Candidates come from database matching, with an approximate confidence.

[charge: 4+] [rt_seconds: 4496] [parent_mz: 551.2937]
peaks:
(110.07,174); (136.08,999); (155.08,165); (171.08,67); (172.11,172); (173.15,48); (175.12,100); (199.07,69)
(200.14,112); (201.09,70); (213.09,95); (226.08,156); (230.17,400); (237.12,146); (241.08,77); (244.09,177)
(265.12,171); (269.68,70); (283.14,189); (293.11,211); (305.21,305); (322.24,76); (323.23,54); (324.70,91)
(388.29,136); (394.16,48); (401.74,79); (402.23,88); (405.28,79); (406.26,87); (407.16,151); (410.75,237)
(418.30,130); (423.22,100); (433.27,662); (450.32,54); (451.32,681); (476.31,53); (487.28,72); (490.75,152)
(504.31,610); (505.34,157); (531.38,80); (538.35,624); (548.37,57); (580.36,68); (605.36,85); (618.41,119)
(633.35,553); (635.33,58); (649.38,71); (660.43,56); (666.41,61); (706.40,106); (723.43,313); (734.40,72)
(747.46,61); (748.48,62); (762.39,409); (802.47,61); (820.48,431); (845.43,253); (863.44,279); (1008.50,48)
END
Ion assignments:
451.32	y1 +K[TMTpro]
538.35	y2 +S
269.68	y2(2+)
666.41	y3 +Q
723.43	y4 +G
820.48	y5 +P
410.75	y5(2+)
433.27	b1 +[TMTpro]-Q
504.31	b2 +A
633.35	b3 +E
762.39	b4 +E
863.44	b5 +T
649.38	y3-NH3
324.70	y3-H2O(2+)
706.40	y4-NH3
802.47	y5-H2O
401.74	y5-H2O(2+)
402.23	y5-NH3(2+)
487.28	b2-NH3
845.43	b5-H2O
1008.50	b6-H2O
405.28	a1
476.31	a2
605.36	a3
734.40	a4
155.08	int. PG
201.09	int. AE
226.08	int. EN-H2O
237.12	int. TY-CO
244.09	int. EN
265.12	int. TY
283.14	int. PGQ
293.11	int. YE
394.16	int. ETY
407.16	int. YEN
136.08	Imm-Y
305.21	intact tag
Best candidate: [TMTpro]-QAEETYENIPGQSK[TMTpro], probability 99%
Calculated monoisotopic mass: 2201.1461 Da
Intensity explained: 76%
From protein: Importin-5 (IPO5, O00410)
Residues: 28-41
Taxon: Homo sapiens
Measured neutral mass: 2201.146 Da
Order taken from the database: Y6-I9

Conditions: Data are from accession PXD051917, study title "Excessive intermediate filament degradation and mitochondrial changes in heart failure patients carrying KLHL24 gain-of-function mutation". The analysed material came from Homo sapiens. The digesting enzyme was trypsin. The measurements used Orbitrap Exploris 480 as the mass spectrometer and HCD for fragmentation.